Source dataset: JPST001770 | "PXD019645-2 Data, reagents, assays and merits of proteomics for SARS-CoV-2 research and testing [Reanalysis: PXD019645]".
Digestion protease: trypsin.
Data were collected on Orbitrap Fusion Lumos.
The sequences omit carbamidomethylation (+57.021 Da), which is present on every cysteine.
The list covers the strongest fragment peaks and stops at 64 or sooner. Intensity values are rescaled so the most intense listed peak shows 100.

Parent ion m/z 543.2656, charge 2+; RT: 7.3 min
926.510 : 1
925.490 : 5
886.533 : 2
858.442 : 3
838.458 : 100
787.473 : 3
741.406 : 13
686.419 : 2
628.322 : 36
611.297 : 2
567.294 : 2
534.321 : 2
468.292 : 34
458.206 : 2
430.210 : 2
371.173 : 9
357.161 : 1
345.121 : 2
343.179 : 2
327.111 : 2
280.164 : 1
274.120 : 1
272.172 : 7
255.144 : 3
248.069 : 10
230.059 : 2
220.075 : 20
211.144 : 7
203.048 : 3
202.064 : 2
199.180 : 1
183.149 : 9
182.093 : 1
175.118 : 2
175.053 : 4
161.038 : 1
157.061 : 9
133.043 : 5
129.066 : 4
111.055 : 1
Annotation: y1 +R at 175.118, y2 +P at 272.172, y4 +PV at 468.292, y5 +C at 628.322, y6 +L at 741.406, y7 +P at 838.458, y8 +S at 925.490, b2 +CS at 248.069, b3 +P at 345.121, b4 +L at 458.206, y2-NH3 at 255.144, y5-NH3 at 611.297, b2-H2O at 230.059, b3-H2O at 327.111, a1 at 133.043, a2 at 220.075, a4 at 430.210, PL-CO internal at 183.149, PL internal at 211.144, LC internal at 274.120, CPV internal at 357.161, PLC internal at 371.173, PLCPV internal at 567.294
Proposed sequence: CSPLCPVPR
Estimated confidence: 99%
PTMs: only the fixed ones
Elemental formula: C45H76N14O13S2
Calculated mass: 1084.5158 Da
Intensity explained: 87%
Bonds covered: 7 of 8
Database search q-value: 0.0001
Observed mass: 1084.517 Da